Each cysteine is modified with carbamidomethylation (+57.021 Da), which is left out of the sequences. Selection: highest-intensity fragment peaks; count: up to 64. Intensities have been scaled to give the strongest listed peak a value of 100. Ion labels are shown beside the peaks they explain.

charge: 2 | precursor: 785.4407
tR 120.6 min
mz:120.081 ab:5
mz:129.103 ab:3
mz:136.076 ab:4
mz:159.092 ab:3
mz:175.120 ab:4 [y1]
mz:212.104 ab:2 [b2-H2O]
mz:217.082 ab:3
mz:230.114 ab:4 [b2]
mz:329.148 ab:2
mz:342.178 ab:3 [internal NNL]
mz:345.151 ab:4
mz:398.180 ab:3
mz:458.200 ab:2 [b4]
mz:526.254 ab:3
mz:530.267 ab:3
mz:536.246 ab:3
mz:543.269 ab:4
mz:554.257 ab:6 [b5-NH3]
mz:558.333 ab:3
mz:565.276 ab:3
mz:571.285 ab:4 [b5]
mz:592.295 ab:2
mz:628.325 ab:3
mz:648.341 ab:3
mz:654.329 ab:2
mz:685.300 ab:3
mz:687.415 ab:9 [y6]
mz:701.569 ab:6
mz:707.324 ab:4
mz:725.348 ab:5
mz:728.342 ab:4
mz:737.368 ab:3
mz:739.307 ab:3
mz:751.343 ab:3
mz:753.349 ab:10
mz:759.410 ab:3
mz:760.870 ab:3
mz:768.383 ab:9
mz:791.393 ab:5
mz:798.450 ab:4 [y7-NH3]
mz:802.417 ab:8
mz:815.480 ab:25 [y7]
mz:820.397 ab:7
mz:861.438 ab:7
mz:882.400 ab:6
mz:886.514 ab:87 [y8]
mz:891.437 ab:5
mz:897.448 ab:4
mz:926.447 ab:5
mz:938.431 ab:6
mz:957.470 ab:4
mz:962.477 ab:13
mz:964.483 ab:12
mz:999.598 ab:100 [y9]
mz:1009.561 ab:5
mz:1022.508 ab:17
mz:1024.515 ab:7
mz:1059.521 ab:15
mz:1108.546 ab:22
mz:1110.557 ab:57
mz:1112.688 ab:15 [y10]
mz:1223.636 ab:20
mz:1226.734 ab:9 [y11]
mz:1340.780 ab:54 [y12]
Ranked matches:
* TQNNLLAQNTALLR [very high]
Modifications: none
Molecular formula: C66H116N22O22
From protein: ATP-dependent heat shock protein, putative (BN1205_083540, V5BE69)
Residues: 841-854
Order not fixed by the main ion series: T1-Q2, N9-L13

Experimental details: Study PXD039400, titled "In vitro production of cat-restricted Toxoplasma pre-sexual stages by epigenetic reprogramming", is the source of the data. Species listed for the study: Homo sapiens and Toxoplasma gondii RH. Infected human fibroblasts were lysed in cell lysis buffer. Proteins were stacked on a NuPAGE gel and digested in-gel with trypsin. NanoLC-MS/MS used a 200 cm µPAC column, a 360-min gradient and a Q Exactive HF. Experimental condition: strain: RH AP2XII-1 mAID / AP2XI-2 mAID; material: infected human foreskin fibroblast cells; genotype: AP2XII-1 and AP2XI-2 conditional double knockdown (auxin-inducible degron); treatment: indole-3-acetic acid (AP2 depletion); time: 48 h; medium: DMEM with 10% fetal bovine serum. Digestion: trypsin. Data were collected on Q Exactive HF.